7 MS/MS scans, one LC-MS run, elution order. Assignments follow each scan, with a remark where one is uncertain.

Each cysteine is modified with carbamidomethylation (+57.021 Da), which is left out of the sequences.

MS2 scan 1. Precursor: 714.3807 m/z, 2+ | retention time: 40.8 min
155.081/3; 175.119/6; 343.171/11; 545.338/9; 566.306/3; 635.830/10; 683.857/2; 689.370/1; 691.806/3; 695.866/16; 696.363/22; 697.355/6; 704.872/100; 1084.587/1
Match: RADGRGPGDSIVAR at M+1, 0.85
Protein: Carboxylesterase (estC, Q88NS7); Species: Pseudomonas putida; Measured neutral mass: 1426.747 Da (M+1 peak); Residues the ladder does not order: A2-D3, G4-D9, S10-A13
Peak identities:
155.081 internal GP
175.119 y1
343.171 b3
545.338 y5
635.830 y13(2+)
704.872 precursor-H2O(2+)
1084.587 y11

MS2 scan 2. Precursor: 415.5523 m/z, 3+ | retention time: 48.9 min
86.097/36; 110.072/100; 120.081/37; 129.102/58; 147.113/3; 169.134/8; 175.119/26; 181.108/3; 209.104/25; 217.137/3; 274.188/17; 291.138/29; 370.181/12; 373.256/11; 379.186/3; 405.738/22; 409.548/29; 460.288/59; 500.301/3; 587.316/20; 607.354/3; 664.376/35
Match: HAEKN(deam)GFSVVR, 0.90
Error: +3.3 ppm; Protein: Methionine aminopeptidase (map, Q88MI1); Species: Pseudomonas putida; Measured neutral mass: 1243.635 Da; Residues the ladder does not order: H1-A2, E3-N5
Peak identities:
110.072 imm H
120.081 imm F
175.119 y1
181.108 a2
209.104 b2
274.188 y2
291.138 b5(2+)
373.256 y3
409.548 precursor-H2O(3+)
460.288 y4
607.354 y5
664.376 y6

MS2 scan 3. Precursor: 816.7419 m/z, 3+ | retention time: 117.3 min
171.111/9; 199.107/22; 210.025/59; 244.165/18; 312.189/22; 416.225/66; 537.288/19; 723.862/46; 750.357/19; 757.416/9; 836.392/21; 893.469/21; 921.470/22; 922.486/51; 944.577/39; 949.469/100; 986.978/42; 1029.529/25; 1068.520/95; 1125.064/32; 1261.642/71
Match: TPIYAADVHGEEGLTGVQVHEPK at M+1, 0.60
Measured neutral mass: 2447.204 Da (M+1 peak)
Peak identities:
171.111 a2
199.107 b2
244.165 y2
312.189 b3
893.469 y8
986.978 y19(2+)
1068.520 y20(2+)
1125.064 y21(2+)

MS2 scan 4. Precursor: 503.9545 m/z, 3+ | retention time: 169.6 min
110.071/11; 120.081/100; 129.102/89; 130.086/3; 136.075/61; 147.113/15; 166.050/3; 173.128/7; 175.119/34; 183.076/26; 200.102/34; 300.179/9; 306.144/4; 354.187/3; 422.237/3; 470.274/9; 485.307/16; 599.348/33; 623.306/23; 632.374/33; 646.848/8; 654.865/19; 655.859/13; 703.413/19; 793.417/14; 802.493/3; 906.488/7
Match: FKFFHVAPLAGFK at M+1, 0.99
Protein: Beta-monoglucosyldiacylglycerol synthase (PP_1526, Q88MP4); Species: Pseudomonas putida; Measured neutral mass: 1508.842 Da (M+1 peak); Residues the ladder does not order: F1-F4, P8-L9, A10-F12
Peak identities:
110.071 imm H
120.081 imm F
129.102 y1-H2O
130.086 y1-NH3
147.113 y1
354.187 b5(2+)
422.237 y4
470.274 y9(2+)
632.374 y6
703.413 y7

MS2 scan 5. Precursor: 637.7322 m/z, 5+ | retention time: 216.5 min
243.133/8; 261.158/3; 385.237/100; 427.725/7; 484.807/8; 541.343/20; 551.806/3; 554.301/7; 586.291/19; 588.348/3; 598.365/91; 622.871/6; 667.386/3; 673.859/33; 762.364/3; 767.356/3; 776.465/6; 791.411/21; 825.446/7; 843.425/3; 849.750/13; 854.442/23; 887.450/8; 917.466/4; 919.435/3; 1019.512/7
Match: RPTAQLLMTMHELEGEPFFADPREVLR at M+1, 0.30; RPTAQLLMTMHEIEGEPFFADPREVLR at M+1, 0.30
These differ only by I and L, which have the same mass.
Measured neutral mass: 3183.625 Da (M+1 peak)
Peak identities (best match):
385.237 y6(2+)
551.806 y9(2+)
554.301 b5
667.386 b6
673.859 y11(2+)
919.435 b16(2+)

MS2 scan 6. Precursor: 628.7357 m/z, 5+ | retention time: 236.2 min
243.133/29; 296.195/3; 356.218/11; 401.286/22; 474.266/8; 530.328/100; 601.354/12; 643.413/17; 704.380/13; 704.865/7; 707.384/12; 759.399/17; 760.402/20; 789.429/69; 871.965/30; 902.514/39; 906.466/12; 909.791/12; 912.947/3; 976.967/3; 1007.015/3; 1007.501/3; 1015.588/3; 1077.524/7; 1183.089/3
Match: VLTVEYTLLKDVNDQPEHAAQMIELLR at M+1, 0.60
Measured neutral mass: 3138.642 Da (M+1 peak)
Peak identities:
243.133 internal IE
296.195 b3-H2O
356.218 internal IEL
401.286 y3
530.328 y4
643.413 y5
704.380 y12(2+)
759.399 y13-H2O(2+)
902.514 y7
906.466 b16-NH3(2+)
1183.089 b21(2+)

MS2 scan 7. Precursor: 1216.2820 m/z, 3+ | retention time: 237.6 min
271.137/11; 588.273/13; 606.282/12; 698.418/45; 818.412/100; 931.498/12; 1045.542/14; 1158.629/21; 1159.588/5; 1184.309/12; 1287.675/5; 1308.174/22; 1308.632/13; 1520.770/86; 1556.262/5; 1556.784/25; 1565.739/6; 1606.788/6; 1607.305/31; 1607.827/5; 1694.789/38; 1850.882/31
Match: GVNYTAPQSLAIITGWGQSMEGTINDKDPVIVDR at M+1, 0.55
Measured neutral mass: 3645.824 Da (M+1 peak)
Peak identities:
271.137 b3
588.273 b6-H2O
606.282 b6
698.418 y6
1308.174 y24(2+)
1520.770 y28(2+)
1556.262 y29(2+)
1606.788 y30(2+)

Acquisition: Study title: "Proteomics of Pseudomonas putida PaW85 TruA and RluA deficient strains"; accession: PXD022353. This one is from Pseudomonas putida KT2440. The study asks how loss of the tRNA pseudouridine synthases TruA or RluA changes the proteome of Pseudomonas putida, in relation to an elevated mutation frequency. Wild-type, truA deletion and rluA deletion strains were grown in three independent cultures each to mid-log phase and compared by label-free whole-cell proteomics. Digestion protease: trypsin. Mass spectrometer used: LTQ Orbitrap XL.